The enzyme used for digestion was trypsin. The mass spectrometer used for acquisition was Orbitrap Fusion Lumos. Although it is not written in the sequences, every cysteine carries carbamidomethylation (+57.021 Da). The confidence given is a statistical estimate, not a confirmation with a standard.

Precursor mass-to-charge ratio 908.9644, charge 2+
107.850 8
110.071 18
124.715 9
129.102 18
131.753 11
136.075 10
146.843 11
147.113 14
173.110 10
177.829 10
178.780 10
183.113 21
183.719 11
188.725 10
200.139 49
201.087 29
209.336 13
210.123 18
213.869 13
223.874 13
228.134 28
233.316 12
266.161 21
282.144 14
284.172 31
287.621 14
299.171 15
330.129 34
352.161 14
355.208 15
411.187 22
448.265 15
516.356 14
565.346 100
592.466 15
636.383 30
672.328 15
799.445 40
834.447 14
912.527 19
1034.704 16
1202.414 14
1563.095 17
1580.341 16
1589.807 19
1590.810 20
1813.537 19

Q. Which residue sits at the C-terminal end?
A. That is lysine (K).

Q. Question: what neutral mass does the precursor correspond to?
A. Neutral mass: 1815.914 Da; formula: (m/z − 1.00728) × 2.

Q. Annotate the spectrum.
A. y1 +K at 147.113; y2 +H at 284.172; y3 +A at 355.208; y5 +PL at 565.346; y6 +A at 636.383; y7 +Y at 799.445; y8 +L at 912.527; y14 at 1589.807; b2 +QV at 228.134; b3 +A at 299.171; y1-H2O at 129.102; y2-H2O at 266.161; b2-H2O at 210.123; b3-NH3 at 282.144; b4-NH3 at 411.187; a2 at 200.139; int(AE) at 201.087; int(AEE) at 330.129; immonium H at 110.071; immonium Y at 136.075; y14 isotope at 1590.810

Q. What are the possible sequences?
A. QVAEEANYLYAPLAHK, almost certain

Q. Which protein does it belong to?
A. RelA/SpoT family protein (CUB97_09625, A0A2M8M373), residues 169 to 184; number of other genes with the same peptide: 13.

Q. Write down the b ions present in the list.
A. b2 and b3.

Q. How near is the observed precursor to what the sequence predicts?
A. theoretical_mz=908.9651; error=-0.7 ppm.

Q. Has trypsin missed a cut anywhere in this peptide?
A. There are none.